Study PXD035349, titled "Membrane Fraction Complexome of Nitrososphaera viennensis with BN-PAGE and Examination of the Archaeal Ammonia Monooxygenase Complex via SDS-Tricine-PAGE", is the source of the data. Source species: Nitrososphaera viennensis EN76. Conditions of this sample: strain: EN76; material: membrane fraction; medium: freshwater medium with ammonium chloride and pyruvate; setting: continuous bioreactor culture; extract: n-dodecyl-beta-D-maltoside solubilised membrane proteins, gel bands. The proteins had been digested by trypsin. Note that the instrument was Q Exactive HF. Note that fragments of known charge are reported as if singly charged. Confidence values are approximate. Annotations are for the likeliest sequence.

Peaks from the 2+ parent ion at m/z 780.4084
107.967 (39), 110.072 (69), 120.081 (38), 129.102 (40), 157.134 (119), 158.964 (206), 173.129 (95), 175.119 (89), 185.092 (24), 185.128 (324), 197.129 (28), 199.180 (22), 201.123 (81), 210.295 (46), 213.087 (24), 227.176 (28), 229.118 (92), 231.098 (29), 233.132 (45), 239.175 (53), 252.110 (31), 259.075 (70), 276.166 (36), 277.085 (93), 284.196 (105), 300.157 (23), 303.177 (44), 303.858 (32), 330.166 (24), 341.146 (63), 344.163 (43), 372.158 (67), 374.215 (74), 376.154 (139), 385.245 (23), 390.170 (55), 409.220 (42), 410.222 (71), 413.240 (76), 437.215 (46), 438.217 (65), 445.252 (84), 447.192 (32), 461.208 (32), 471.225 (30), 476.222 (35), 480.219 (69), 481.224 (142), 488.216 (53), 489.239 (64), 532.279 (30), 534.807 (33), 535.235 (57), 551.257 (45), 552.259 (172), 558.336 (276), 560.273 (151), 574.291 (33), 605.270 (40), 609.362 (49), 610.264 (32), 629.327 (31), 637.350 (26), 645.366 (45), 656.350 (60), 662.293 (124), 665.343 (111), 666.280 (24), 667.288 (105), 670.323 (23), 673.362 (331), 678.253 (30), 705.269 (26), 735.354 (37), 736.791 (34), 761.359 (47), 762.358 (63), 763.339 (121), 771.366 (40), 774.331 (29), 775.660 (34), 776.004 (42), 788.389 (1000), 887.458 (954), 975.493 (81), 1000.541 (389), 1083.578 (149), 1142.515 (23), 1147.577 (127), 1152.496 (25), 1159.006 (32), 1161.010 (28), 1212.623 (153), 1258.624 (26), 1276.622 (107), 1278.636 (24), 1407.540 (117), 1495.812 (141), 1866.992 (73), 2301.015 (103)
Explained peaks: {"y7": 788.389, "b8": 887.458, "y9": 1000.541, "b6": 673.362, "b2": 185.128, "y5": 558.336, "y11-CH4SO": 1212.623, "b5": 560.273, "y10-CH4SO": 1083.578, "int(VEM(ox))": 376.154, "y10": 1147.577, "a2": 157.134, "y11": 1276.622, "b3": 284.196, "int(EM(ox))": 277.085, "int(VE)": 229.118, "y1": 175.119, "y4": 445.252, "int(VE-CO)": 201.123, "b4": 413.240, "y3": 374.215, "int(EM(ox)-H2O)": 259.075, "int(EM(ox)I-H2O)": 372.158, "int(LVEM(ox))": 489.239, "int(EM(ox)I)": 390.170, "b6-CH4SO": 609.362, "a6": 645.366, "y2": 303.177, "y7-NH3": 771.366, "y10++": 574.291, "a5": 532.279, "int(DLA)": 300.157, "a4": 385.245}
Proposed peptide: ALVEM(ox)IVN(deam)DLAAQR
Certainty: 98%
Modifications: oxidation on M5 and deamidation on N8
Formula: C66H114N18O23S
Calculated mass: 1558.8025 Da
Error: -0.2 ppm
Backbone bonds with an ion: 12 of 13
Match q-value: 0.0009
From protein: Uncharacterized protein (NVIE_020970, A0A060HLJ3)
Protein positions: 36-49
Species: Nitrososphaera viennensis